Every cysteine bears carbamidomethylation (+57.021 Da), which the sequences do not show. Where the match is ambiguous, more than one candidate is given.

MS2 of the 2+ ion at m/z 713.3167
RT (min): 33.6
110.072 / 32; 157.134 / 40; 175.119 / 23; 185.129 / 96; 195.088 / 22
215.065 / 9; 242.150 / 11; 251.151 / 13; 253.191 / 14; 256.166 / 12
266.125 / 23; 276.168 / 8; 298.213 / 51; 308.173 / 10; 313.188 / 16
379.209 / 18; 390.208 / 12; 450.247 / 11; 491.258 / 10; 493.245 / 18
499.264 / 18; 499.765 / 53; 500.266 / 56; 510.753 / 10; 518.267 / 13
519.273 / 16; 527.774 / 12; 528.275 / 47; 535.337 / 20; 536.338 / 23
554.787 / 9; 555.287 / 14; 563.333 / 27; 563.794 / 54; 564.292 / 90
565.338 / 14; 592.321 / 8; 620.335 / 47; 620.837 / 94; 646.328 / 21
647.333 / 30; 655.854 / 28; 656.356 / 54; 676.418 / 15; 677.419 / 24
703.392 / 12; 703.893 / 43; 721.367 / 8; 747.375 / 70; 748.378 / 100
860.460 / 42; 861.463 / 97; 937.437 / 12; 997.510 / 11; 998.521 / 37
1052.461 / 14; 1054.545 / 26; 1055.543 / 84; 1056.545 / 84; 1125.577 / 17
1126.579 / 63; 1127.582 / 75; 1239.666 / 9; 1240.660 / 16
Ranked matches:
1. GTSQDSEEVGGGFR [0.90]
Modifications: none | Calculated mass: 1424.6168 Da | Error: +1.4 ppm | Explained intensity: 4% | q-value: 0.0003 | From protein: Uncharacterized protein (Esi_0158_0024, D8LG77) | Species: Ectocarpus siliculosus | Observed mass: 1424.619 Da
Ion assignments:
175.119: y1
379.209: y3
592.321: y6
721.367: y7
937.437: y9
1052.461: y10

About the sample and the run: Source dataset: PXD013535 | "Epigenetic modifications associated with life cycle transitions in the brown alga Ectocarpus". The sample under study is from Ectocarpus siliculosus. Sample details: strain: Ec32; material: histones from isolated nuclei; extract: acid-extracted histones, SDS-PAGE gel band, protease digest. Protease: trypsin. MS/MS on Q Exactive HF-X, fragmentation by HCD.